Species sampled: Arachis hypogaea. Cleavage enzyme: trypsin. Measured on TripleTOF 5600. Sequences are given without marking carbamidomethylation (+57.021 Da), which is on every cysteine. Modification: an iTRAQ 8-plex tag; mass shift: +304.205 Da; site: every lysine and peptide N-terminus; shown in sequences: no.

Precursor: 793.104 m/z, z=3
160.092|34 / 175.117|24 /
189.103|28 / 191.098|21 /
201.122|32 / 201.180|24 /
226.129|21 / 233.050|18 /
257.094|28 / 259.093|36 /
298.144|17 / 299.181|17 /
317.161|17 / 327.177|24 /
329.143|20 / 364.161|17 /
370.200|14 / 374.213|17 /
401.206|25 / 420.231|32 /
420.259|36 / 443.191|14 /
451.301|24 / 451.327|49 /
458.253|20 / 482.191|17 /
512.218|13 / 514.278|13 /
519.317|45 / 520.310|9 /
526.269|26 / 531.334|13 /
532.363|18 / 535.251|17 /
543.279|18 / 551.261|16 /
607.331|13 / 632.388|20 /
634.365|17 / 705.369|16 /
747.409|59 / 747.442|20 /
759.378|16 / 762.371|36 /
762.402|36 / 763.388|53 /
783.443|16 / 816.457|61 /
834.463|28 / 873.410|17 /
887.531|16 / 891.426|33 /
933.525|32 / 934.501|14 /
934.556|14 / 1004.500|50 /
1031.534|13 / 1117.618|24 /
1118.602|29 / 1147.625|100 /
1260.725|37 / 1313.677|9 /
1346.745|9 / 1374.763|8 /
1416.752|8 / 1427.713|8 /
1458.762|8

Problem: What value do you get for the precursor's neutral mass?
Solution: The neutral mass is 2376.290 Da, from (m/z − 1.00728) × 3.

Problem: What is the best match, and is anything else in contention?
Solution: DVLDSVVDLILEGNSEVTR
How sure: 99%

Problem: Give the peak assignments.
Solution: 175.117: y1, 762.371: y7, 891.426: y8, 1004.500: y9, 420.231: b1, 519.317: b2, 632.388: b3, 747.409: b4, 834.463: b5, 933.525: b6, 1147.625: b8, 873.410: y8-H2O, 607.331: y11-NH3²⁺, 1427.713: y13-NH3

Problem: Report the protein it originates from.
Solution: Cytochrome P450 (Ahy_A02g006177, A0A445E9H8), residues 273 to 291 (not unique: other genes encoding it, 1).

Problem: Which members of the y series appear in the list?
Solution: y1, y7, y8 and y9.

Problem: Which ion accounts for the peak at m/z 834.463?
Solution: That peak, m/z 834.463, is b5: the first 5 residues (DVLDS), charge 1+.

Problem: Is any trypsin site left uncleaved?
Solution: No.